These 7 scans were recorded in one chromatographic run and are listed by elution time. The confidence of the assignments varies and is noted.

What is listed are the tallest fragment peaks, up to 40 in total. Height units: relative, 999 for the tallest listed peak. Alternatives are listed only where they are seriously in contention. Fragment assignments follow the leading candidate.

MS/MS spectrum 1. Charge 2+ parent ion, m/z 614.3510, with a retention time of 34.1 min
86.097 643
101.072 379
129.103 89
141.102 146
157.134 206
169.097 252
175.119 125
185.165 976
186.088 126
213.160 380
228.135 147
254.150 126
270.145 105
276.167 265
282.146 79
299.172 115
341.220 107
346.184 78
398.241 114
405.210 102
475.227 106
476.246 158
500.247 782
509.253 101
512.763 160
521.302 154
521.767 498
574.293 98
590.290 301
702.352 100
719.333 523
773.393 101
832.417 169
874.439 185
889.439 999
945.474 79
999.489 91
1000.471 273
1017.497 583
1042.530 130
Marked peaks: 521.302 = y10++; 129.103 = y1-H2O; 169.097 = b2-H2O; 86.097 = imm. L/I
Best hit: VSPEVAAADLKK 0.60; or none of these 0.40
Measured neutral mass: 1226.687 Da
Probable second peptide in the scan: IVQGIENAETR, charge 2, m/z 615.33; its peaks: 175.119 = y1; 213.160 = b2; 276.167 = y2; 341.220 = b3; 398.241 = b4; 405.210 = y3; 476.246 = y4; 590.290 = y5; 719.333 = y6; 832.417 = y7; 889.439 = y8; 1017.497 = y9

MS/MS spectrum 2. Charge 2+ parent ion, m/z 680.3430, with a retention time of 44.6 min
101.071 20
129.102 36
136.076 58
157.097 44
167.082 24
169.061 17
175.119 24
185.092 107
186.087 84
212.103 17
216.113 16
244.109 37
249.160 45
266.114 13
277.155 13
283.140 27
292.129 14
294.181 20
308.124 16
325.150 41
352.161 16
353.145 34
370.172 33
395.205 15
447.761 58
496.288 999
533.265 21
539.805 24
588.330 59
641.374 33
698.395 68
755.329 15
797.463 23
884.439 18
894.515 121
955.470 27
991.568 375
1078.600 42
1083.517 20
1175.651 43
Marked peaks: 884.439 = y8; 955.470 = y9; 1083.517 = y10; 277.155 = b2; 129.102 = y1-H2O; 533.265 = y10-H2O++; 249.160 = a2; 101.071 = imm. Q; 136.076 = imm. Y
Best hit: LYQASTSELYGK 0.90
Modifications: none
Elemental formula: C61H94N14O21
Precursor error: -0.3 ppm
Bonds covered: 3 of 11
Measured neutral mass: 1358.671 Da

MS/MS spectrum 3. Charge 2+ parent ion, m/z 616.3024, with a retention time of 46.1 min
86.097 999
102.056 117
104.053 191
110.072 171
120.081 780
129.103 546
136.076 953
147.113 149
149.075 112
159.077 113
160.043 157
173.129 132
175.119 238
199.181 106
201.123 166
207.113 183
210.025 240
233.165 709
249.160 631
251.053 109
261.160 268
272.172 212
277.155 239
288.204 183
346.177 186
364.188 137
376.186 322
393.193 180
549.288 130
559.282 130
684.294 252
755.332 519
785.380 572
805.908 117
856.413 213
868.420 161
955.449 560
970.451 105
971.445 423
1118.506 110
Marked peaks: 175.119 = y1; 272.172 = y2; 559.282 = y5; 785.380 = y7; 393.193 = y7++; 856.413 = y8; 971.445 = y9; 1118.506 = y10; 261.160 = b2; 376.186 = b3; 233.165 = a2; 159.077 = int. GT; 86.097 = imm. L/I; 102.056 = imm. E; 120.081 = imm. F
Best hit: LFDAPEGTEPR 0.99
Modifications: none
Elemental formula: C54H82N14O19
Precursor error: +1.8 ppm
Bonds covered: 7 of 10
Organism: Ectocarpus siliculosus
Measured neutral mass: 1230.590 Da

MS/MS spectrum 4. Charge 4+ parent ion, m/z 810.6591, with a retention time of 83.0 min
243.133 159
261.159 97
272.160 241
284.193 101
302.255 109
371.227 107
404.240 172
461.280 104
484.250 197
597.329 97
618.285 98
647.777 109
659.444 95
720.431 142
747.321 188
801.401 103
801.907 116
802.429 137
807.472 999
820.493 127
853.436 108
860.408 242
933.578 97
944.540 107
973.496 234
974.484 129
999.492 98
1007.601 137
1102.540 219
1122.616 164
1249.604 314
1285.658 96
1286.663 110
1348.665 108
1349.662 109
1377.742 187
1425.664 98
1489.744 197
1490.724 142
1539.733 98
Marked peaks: 484.250 = y4; 597.329 = y5; 807.472 = y7; 404.240 = y7++; 1007.601 = y9; 1122.616 = y10; 1285.658 = y11; 1489.744 = y13; 801.907 = y14++; 284.193 = b3; 973.496 = y17-H2O++; 1286.663 = y11 isotope
Best hit: LVANFFRPDDTM(+15.99)TIIGM(+15.99)YDTVPLIHEAK 0.90
Modifications: oxidation on M12 and oxidation on M17
Elemental formula: C146H227N35O44S2
Precursor error: +0.9 ppm
Bonds covered: 9 of 27
Organism: Ectocarpus siliculosus
Measured neutral mass: 3238.607 Da

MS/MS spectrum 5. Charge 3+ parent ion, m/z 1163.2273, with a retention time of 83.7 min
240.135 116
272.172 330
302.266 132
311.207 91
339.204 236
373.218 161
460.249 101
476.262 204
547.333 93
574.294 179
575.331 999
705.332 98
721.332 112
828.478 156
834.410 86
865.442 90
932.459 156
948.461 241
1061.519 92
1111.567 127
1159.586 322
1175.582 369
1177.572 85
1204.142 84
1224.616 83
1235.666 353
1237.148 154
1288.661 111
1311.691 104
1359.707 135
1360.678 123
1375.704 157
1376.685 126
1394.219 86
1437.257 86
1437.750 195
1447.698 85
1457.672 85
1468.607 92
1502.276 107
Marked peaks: 272.172 = y2; 373.218 = y3; 460.249 = y4; 574.294 = y5; 721.332 = y6; 834.410 = y7; 948.461 = y8; 1175.582 = y10; 1288.661 = y11; 1375.704 = y12; 476.262 = b5; 575.331 = b6; 828.478 = b9; 1235.666 = b12; 1457.672 = b28++; 547.333 = a6; 240.135 = int. PAA; 339.204 = int. VPAA
Best hit: HVPAAVPGVM(+15.99)FLSGGMSEEEASINLNLM(+15.99)NSTPR 0.80; or HVPAAVPGVMFLSGGM(+15.99)SEEEASINLNLM(+15.99)NSTPR 0.10
Organism: Ectocarpus siliculosus
Measured neutral mass: 3486.660 Da

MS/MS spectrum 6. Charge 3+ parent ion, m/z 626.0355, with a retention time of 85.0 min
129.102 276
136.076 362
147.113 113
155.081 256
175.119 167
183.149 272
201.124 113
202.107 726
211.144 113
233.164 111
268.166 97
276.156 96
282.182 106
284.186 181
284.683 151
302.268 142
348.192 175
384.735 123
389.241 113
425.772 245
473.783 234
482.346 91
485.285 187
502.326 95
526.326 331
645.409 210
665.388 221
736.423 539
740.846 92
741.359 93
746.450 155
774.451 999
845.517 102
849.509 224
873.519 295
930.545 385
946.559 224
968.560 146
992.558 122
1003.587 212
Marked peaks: 147.113 = y1; 276.156 = y2; 389.241 = y3; 502.326 = y4; 665.388 = y5; 736.423 = y6; 849.509 = y7; 946.559 = y8; 473.783 = y8++; 1003.587 = y9; 482.346 = b4; 645.409 = b5; 774.451 = b6; 873.519 = b7; 930.545 = b8; 129.102 = y1-H2O; 233.164 = b4-NH3++; 155.081 = int. GP; 183.149 = int. PI-CO; 211.144 = int. PI; 268.166 = int. GPI; 282.182 = int. PIA; 348.192 = int. IAY; 136.076 = imm. Y
Best hit: LRVLYEVGPIAYLIEK 0.99
Modifications: none
Elemental formula: C90H146N20O23
Precursor error: -1.2 ppm
Bonds covered: 12 of 15
Organism: Ectocarpus siliculosus
Measured neutral mass: 1875.085 Da

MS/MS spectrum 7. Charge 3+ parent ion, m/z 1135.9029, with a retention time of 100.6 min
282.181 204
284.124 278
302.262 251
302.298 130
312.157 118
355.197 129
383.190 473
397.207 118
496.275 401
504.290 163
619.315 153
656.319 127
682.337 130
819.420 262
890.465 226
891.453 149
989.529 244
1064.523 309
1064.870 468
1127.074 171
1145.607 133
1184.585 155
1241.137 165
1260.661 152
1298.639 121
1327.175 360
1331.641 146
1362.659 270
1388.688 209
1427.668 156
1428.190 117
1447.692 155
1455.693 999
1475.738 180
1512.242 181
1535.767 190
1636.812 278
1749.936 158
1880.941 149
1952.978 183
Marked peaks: 504.290 = y4; 619.315 = y5; 819.420 = y7; 890.465 = y8; 989.529 = y9; 1145.607 = y11; 1388.688 = y13; 1535.767 = y14; 1636.812 = y15; 1749.936 = y16; 1880.941 = y17; 1127.074 = y21++; 1184.585 = y22++; 1241.137 = y23++; 1298.639 = y24++; 1327.175 = y25++; 1362.659 = y26++; 1455.693 = y28++; 1512.242 = y29++; 1064.523 = y31+++; 312.157 = b3; 383.190 = b4; 496.275 = b5; 682.337 = b7; 355.197 = a4; 282.181 = int. PAI; 284.124 = int. DPA; 397.207 = int. DPAI
Best hit: VDPAIGEAGDIDTSLAMLTFENGVVATVDNSRK 0.99
Modifications: none
Elemental formula: C145H237N39O53S
Precursor error: +2.9 ppm
Bonds covered: 21 of 32
Organism: Ectocarpus siliculosus
Measured neutral mass: 3404.687 Da

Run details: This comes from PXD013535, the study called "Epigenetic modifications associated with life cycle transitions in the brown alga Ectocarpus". The sample was sourced from Ectocarpus siliculosus. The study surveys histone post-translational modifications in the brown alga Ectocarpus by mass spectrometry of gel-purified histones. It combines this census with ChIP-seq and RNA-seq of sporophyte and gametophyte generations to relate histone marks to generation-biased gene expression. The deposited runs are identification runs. Peptides were generated by digestion with trypsin. Fragmentation by HCD; spectra measured on Q Exactive HF-X.